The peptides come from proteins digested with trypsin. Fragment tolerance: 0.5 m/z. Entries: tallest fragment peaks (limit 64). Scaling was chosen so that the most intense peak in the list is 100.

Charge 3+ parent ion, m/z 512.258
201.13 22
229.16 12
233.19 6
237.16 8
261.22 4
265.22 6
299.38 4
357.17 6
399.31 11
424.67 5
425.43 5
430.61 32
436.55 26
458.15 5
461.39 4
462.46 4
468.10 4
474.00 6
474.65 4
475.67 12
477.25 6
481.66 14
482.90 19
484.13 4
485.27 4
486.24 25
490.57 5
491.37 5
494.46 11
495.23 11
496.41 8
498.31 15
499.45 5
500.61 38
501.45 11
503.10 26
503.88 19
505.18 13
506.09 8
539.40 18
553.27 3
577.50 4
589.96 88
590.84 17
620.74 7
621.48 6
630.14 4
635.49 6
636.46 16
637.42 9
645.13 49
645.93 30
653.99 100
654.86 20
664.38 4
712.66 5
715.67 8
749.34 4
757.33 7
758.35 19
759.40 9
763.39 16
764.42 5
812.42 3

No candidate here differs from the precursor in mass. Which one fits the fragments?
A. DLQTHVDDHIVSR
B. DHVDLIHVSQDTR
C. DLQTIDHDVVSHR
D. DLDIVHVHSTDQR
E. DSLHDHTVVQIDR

Candidate C, DLQTIDHDVVSHR. How many b and y ions match? 10 for A, 1 for B, 12 for C, 4 for D and 3 for E.

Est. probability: 99%
Identified fragments: 653.99 = y11++; 589.96 = y10++; 436.55 = y11+++; 201.13 = a2; 482.90 = y8++; 539.40 = y9++; 498.31 = y4; 229.16 = b2; 399.31 = y3; 357.17 = b3; 458.15 = b4; 499.45 = y4 isotope